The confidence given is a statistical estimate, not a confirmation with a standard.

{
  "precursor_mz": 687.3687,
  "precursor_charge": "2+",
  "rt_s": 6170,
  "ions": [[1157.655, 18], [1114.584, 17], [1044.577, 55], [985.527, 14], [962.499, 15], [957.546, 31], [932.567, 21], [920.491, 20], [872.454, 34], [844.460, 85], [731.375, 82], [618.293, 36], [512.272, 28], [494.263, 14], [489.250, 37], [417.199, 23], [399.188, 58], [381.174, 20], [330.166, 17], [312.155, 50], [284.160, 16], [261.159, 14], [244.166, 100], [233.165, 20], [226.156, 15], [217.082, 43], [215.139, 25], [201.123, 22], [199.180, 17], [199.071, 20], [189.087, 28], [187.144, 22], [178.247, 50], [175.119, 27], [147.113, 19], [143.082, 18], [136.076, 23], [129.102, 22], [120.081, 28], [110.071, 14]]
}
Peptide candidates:
1. DTLSLIIEGGMPK - very strong, 99%
PTMs: none | Molecular formula: C60H104N14O20S | Precursor error: -3.2 ppm | Intensity explained: 69% | Bond coverage: 9 of 12 | Residues whose order the peaks leave open: D1-T2, G9-M11
Assigned peaks: 147.113 y1 | 244.166 y2 | 489.250 y5 | 618.293 y6 | 731.375 y7 | 844.460 y8 | 957.546 y9 | 1044.577 y10 | 1157.655 y11 | 217.082 b2 | 330.166 b3 | 417.199 b4 | 129.102 y1-H2O | 226.156 y2-H2O | 199.071 b2-H2O | 312.155 b3-H2O | 399.188 b4-H2O | 512.272 b5-H2O | 189.087 a2 | 187.144 int TL-CO | 201.123 int LS | 215.139 int TL

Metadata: Species of origin: Moorella thermoacetica ATCC 39073. Conditions of this sample: strain: ATCC 39073. The digesting enzyme was trypsin. Recorded with HCD fragmentation (instrument: Orbitrap Fusion Lumos).